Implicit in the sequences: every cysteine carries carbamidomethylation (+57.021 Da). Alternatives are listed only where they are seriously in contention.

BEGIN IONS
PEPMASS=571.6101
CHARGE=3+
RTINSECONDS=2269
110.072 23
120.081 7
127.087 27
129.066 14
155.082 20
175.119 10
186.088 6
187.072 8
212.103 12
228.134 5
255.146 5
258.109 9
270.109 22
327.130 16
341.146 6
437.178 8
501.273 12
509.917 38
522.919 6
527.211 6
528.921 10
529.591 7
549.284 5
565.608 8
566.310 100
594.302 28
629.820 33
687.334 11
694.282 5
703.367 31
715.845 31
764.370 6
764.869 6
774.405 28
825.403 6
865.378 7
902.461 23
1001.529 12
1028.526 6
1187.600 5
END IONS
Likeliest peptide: GAGPGDAGEVQAHPFFR 0.99
PTMs: none
Mass error: +1.1 ppm
Matched intensity: 94%
Bonds covered: 12 of 16
From protein: Ribosomal protein S6 kinase beta-1 (RPS6KB1, P23443)
Position in protein: 337-353
Taxon: Homo sapiens
Observed mass: 1711.808 Da
Identified fragments: 566.310: y4, 509.917: y14 3+, 629.820: y11 2+, 715.845: y13 2+, 703.367: y5, 774.405: y6, 594.302: y10 2+, 127.087: internal-GP-CO, 902.461: y7, 110.072: Imm-H, 270.109: internal-PGD, 155.082: internal-GP, 327.130: internal-GPGD, 129.066: b2, 1001.529: y8, 501.273: y8 2+, 212.103: internal-GPG, 687.334: y12 2+, 175.119: y1, 528.921: y15 3+, 258.109: internal-AGE, 565.608: p-H2O 3+, 437.178: b6-H2O, 187.072: internal-DA, 120.081: Imm-F, 764.869: y14 2+ M+1, 186.088: b3, 527.211: internal-PGDAGE, 341.146: internal-PGDA, 764.370: y14 2+, 549.284: y4-NH3, 1187.600: y10, 694.282: b9-H2O, 228.134: internal-VQ

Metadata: Derived from Homo sapiens. Precursors were fragmented using HCD.